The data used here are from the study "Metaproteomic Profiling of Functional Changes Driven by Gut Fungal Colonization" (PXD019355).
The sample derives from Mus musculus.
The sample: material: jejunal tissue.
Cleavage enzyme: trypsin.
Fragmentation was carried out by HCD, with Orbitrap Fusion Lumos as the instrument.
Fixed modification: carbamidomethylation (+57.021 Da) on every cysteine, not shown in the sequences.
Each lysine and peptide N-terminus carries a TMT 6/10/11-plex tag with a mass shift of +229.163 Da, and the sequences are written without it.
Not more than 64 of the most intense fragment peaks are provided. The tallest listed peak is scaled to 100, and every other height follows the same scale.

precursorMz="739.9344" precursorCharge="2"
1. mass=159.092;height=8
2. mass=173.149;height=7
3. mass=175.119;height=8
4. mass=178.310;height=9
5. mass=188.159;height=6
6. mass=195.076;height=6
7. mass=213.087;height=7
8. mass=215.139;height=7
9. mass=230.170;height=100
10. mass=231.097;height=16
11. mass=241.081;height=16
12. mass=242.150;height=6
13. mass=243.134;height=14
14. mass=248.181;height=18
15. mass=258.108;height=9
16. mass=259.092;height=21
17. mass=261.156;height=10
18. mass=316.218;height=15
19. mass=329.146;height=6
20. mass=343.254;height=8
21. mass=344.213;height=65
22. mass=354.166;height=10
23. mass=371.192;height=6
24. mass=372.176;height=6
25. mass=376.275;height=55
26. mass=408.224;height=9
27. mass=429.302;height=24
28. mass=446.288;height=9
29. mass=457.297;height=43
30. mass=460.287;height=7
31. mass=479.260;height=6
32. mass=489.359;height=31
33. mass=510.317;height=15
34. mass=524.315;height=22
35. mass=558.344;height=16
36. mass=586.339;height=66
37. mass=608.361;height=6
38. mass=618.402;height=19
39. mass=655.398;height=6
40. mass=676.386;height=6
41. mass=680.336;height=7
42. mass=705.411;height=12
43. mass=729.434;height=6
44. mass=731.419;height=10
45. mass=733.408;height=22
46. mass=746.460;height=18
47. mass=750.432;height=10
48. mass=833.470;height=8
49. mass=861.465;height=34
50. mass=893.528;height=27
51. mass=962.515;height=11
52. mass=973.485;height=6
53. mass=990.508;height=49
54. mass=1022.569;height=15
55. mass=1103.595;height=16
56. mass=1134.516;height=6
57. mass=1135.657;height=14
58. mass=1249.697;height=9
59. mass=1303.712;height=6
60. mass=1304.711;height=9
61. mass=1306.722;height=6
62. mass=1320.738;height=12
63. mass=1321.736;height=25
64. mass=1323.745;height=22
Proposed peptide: NLEFQEIK - 0.99
PTMs: only the fixed ones
Chemical formula: C62[13C]8H113N13[15N]2O19
Theoretical neutral mass: 1477.8546 Da
Protein: Sucrase-isomaltase, intestinal (Mgam, A0A571BF69)
Cleavage: one end was not made by the enzyme
Stretches of unproven order: none
Marked peaks: 230.170 (cleaved tag); 586.339 (b_3); 344.213 (b_1); 376.275 (y_1); 990.508 (b_6); 457.297 (b_2); 861.465 (b_5); 489.359 (y_2); 893.528 (y_5); 429.302 (a_2); 733.408 (b_4); 618.402 (y_3); 746.460 (y_4); 558.344 (a_3); 1103.595 (b_7); 316.218 (a_1); 1022.569 (y_6); 1135.657 (y_7); 243.134 (LE internal); 705.411 (a_4); 962.515 (a_6); 731.419 (p-17^2+); 258.108 (QE internal); 833.470 (a_5); 215.139 (LE-28 internal); 973.485 (b_6-17); 729.434 (y_4-17); 371.192 (QEI internal)